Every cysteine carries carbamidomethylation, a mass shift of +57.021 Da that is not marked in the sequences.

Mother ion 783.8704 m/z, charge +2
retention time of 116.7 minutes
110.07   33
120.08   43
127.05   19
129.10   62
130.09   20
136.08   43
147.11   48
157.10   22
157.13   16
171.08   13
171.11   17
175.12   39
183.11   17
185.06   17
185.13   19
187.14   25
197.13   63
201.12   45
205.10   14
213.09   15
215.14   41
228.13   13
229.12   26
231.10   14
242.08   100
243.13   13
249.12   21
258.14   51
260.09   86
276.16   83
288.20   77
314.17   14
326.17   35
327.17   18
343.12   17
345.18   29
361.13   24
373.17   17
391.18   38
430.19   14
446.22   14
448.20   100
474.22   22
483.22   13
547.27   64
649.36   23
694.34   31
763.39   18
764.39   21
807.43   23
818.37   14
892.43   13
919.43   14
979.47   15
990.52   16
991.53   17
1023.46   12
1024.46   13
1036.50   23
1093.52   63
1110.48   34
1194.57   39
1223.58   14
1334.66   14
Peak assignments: 147.11 [y1 +K], 276.16 [y2 +E], 391.18 [y3 +N(+0.98)], 448.20 [y4 +G], 547.27 [y5 +V], 694.34 [y6 +F], 807.43 [y7 +L], 979.47 [y9 +GD], 1036.50 [y10 +G], 1093.52 [y11 +G], 1194.57 [y12 +T], 260.09 [b3 +GSD], 373.17 [b4 +L], 474.22 [b5 +T], 129.10 [y1-H2O], 130.09 [y1-NH3], 258.14 [y2-H2O], 430.19 [y4-H2O], 127.05 [b2-H2O], 242.08 [b3-H2O], 345.18 [a4], 446.22 [a5], 157.10 [internal VG], 187.14 [internal LT-CO], 197.13 [internal LT-H2O], 201.12 [internal DL-CO], 215.14 [internal LT], 229.12 [internal DL], 120.08 [F immonium]
Proposed sequence: GSDLTGGGDLFVGN(+0.98)EK
Posterior probability: 99%
Mods: deamidation on N14
Formula: C66H103N17O27
Calculated monoisotopic mass: 1565.7209 Da
Share of listed intensity explained: 63%
Cleavages seen: 12 of 15
Protein: Keratin, type I cytoskeletal 20 (KRT20, P35900)
Protein positions: 56-71
Taxon: Homo sapiens
Precursor neutral mass: 1565.726 Da

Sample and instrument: Biological source: Homo sapiens. Recorded for this sample: material: colon mucosa biopsy (sigmoid); clinical group: ulcerative colitis (non-inflamed tissue); method: nanoLC C18, Q Exactive Plus, positive DDA, label-free. Ions fragmented via HCD.